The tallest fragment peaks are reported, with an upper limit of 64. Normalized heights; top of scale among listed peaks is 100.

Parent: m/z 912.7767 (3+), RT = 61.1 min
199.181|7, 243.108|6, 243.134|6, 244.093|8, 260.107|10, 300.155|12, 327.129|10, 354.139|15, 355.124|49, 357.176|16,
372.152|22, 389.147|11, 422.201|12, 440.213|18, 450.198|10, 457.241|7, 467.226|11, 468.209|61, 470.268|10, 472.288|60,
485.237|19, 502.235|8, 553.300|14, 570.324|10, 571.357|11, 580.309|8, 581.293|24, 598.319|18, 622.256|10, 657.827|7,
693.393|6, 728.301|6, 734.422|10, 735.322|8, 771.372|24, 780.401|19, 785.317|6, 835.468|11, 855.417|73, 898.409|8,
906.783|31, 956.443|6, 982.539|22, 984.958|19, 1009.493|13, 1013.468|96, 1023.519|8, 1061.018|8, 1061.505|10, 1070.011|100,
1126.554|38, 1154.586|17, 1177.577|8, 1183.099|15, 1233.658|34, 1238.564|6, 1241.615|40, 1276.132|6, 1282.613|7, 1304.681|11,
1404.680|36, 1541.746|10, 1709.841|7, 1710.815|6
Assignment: QGGELILGGSDPAHYSGDFTYVPVTR (very strong, 99%)
PTMs: none
Error: -4.0 ppm
Share of listed intensity explained: 80%
Backbone bonds with an ion: 18 of 25
Protein: Peptidase A1 domain-containing protein (PSYICH_LOCUS2317, A0A9P0CCU8)
Taxon: Psylliodes chrysocephalus
Neutral mass: 2735.308 Da
Residues the ladder does not order: Q1-G2, S10-D11, P12-A13, G17-D18, P23-R26
Peak labels:
  472.288 y4
  571.357 y5 +V
  734.422 y6 +Y
  835.468 y7 +T
  982.539 y8 +F
  1154.586 y10 +GD
  1241.615 y11 +S
  1404.680 y12 +Y
  1541.746 y13 +H
  771.372 y13^2+
  1709.841 y15 +PA
  855.417 y15^2+
  956.443 y17^2+ +SD
  984.958 y18^2+ +G
  1013.468 y19^2+ +G
  1070.011 y20^2+ +L
  1126.554 y21^2+ +I
  1183.099 y22^2+ +L
  1276.132 y24^2+ +GE
  243.108 b3 +QGG
  372.152 b4 +E
  485.237 b5 +L
  598.319 b6 +I
  1061.018 y20-H2O^2+
  1061.505 y20-NH3^2+
  354.139 b4-H2O
  355.124 b4-NH3
  467.226 b5-H2O
  468.209 b5-NH3
  580.309 b6-H2O
  581.293 b6-NH3
  693.393 b7-H2O
  1009.493 b11-H2O
  1177.577 b13-H2O
  657.827 b14-H2O^2+
  457.241 a5
  570.324 a6
  906.783 precursor-H2O^3+
  243.134 int EL
  244.093 int GGE
  300.155 int GEL
  357.176 int GGEL

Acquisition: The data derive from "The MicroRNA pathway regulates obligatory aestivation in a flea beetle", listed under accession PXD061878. Sampled organism(s): Psylliodes chrysocephalus. Conditions of this sample: material: whole body, adult females (pool of 4). Proteolysis was carried out with trypsin. MS instrument: Q Exactive | fragmentation: HCD.